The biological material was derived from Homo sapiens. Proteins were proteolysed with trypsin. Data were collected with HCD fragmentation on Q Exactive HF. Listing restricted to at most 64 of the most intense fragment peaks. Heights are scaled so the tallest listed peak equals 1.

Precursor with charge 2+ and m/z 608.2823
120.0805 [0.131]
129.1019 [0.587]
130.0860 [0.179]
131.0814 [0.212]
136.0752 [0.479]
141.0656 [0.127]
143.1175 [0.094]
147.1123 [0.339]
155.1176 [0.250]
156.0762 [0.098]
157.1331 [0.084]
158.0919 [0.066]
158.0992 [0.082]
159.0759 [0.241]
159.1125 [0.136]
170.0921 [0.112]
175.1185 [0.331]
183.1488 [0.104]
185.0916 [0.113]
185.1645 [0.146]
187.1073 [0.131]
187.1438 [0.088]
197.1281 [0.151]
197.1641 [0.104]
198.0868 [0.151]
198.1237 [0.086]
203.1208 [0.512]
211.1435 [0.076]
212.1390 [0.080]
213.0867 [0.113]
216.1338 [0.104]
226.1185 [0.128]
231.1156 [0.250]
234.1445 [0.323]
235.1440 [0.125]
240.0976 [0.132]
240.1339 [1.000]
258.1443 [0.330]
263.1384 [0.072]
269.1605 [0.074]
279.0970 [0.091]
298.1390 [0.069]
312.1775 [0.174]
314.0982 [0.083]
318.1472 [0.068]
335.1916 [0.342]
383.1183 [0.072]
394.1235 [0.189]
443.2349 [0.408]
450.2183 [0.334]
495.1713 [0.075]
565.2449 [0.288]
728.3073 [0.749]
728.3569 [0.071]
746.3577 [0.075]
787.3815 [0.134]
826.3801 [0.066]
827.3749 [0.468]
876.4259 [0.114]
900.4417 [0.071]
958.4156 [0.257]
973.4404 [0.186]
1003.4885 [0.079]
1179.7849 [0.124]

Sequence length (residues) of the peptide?
11 amino acid residues.

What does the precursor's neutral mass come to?
1214.550 Da. Working: subtract the proton mass 1.00728 from the m/z, then multiply by 2.

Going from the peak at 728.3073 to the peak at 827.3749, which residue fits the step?
A residue mass of 99.0684, that of valine (V), matches the observed gap of 99.0676.

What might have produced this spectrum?
1) ASVMVYDDTSK | confident

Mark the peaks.
y1 = 147.11 | y2 = 234.14 | y3 = 335.19 | y4 = 450.22 | y5 = 565.24 | y6 = 728.31 | y7 = 827.37 | y8 = 958.42 | b2 = 159.08 | b3 = 258.14 | y1-18 = 129.10 | y1-17 = 130.09 | y2-18 = 216.13 | b2-18 = 141.07 | b3-18 = 240.13 | a2 = 131.08 | internal SV-28 = 159.11 | internal SV = 187.11 | internal VM-28 = 203.12 | internal VM = 231.12 | internal VY-28 = 235.14 | internal VY = 263.14 | internal YD = 279.10 | internal SVM = 318.15 | internal YDD = 394.12 | internal YDDT = 495.17 | imm Y = 136.08

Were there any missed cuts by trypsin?
The peptide contains none.

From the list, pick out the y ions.
y1, y2, y3, y4, y5, y6, y7 and y8.

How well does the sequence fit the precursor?
The calculated m/z equals 608.2817; accordingly, the error equals +0.9 ppm.

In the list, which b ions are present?
b2 and b3.